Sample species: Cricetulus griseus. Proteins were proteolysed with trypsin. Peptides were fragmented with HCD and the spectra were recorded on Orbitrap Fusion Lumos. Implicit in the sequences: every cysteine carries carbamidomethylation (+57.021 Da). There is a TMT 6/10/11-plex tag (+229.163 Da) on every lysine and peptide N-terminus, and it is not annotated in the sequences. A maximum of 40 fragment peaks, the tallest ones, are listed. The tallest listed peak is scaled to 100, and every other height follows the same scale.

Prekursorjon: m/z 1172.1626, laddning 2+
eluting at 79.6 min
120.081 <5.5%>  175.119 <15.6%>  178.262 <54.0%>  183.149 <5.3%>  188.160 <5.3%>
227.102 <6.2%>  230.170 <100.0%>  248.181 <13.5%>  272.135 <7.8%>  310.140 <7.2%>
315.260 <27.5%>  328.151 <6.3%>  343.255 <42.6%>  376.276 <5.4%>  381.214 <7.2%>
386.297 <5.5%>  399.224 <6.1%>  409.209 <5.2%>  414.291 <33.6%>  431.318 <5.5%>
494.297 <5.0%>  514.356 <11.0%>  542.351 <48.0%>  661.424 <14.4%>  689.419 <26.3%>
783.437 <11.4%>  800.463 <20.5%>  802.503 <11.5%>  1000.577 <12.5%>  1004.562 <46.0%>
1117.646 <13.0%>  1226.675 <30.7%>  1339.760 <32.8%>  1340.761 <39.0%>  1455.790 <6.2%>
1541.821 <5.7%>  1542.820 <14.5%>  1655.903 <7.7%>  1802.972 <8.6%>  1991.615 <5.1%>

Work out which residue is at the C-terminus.
Arginine, i.e. R.

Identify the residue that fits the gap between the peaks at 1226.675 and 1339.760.
The gap is 113.085, which matches leucine or isoleucine (L/I), residue mass 113.084.

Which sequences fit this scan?
1. IAQFLSDIPETVPLSTINR, very high

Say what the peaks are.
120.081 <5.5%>[imm. F]  175.119 <15.6%>[y1]  178.262 <54.0%>[unassigned]  183.149 <5.3%>[unassigned]  188.160 <5.3%>[unassigned]
227.102 <6.2%>[internal PE]  230.170 <100.0%>[whole tag]  248.181 <13.5%>[unassigned]  272.135 <7.8%>[y2-NH3]  310.140 <7.2%>[internal PET-H2O]
315.260 <27.5%>[a1]  328.151 <6.3%>[internal PET]  343.255 <42.6%>[b1]  376.276 <5.4%>[unassigned]  381.214 <7.2%>[unassigned]
386.297 <5.5%>[a2]  399.224 <6.1%>[internal PLST]  409.209 <5.2%>[unassigned]  414.291 <33.6%>[b2]  431.318 <5.5%>[unassigned]
494.297 <5.0%>[unassigned]  514.356 <11.0%>[a3]  542.351 <48.0%>[b3]  661.424 <14.4%>[a4]  689.419 <26.3%>[b4]
783.437 <11.4%>[y7-NH3]  800.463 <20.5%>[y7]  802.503 <11.5%>[b5]  1000.577 <12.5%>[y9]  1004.562 <46.0%>[b7]
1117.646 <13.0%>[b8]  1226.675 <30.7%>[y11]  1339.760 <32.8%>[y12]  1340.761 <39.0%>[y12 isotope]  1455.790 <6.2%>[unassigned]
1541.821 <5.7%>[y14]  1542.820 <14.5%>[unassigned]  1655.903 <7.7%>[unassigned]  1802.972 <8.6%>[unassigned]  1991.615 <5.1%>[unassigned]